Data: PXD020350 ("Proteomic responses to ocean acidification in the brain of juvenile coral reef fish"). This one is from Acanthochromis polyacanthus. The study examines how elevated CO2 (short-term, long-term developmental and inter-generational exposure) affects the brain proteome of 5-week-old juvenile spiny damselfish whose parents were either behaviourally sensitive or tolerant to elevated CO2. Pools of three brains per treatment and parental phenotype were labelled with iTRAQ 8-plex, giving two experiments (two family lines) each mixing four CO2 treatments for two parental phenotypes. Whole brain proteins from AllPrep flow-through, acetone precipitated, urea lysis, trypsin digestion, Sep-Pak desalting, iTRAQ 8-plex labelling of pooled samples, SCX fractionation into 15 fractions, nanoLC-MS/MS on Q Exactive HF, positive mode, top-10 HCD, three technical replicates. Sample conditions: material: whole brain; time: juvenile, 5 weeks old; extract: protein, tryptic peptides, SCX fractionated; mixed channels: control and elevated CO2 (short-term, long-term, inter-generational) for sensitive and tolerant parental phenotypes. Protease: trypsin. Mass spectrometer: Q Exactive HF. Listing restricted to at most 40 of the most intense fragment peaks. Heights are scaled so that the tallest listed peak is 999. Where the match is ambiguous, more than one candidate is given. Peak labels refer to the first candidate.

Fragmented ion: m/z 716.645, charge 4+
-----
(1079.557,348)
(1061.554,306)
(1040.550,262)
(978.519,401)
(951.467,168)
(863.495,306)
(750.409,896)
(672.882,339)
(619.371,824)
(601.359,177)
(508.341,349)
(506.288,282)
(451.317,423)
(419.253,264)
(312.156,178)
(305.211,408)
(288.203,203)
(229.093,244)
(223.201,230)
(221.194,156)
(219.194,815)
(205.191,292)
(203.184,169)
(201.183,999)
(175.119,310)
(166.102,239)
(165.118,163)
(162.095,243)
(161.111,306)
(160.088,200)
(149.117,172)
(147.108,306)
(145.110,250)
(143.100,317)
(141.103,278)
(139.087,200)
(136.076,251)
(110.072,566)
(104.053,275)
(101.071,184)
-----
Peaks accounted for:
451.317 → y_1+ +K[iTRAQ8plex]
508.341 → y_2+ +G
672.882 → y_10++
419.253 → b_1+ +[iTRAQ8plex]-N
506.288 → b_2+ +S
619.371 → b_3+ +L
750.409 → b_4+ +M
863.495 → b_5+ +L
978.519 → b_6+ +D
1079.557 → b_7+ +T
601.359 → b_3-H2O+
1061.554 → b_7-H2O+
101.071 → immonium Q
104.053 → immonium M
305.211 → intact tag
Ranked matches:
#1 [iTRAQ8plex]-NSLMLDTINNVPSRPEAAQGK[iTRAQ8plex]	high
Elemental formula: C108[13C]14H207N35[15N]2O39S
Theoretical neutral mass: 2862.5483 Da
Bond coverage: 10 of 20
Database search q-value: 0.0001
From protein: Microtubule-associated protein 1Aa (A0A3Q1ES06)
Protein positions: 1067-1087
Stretches of unproven order: I8-V11, P12-Q19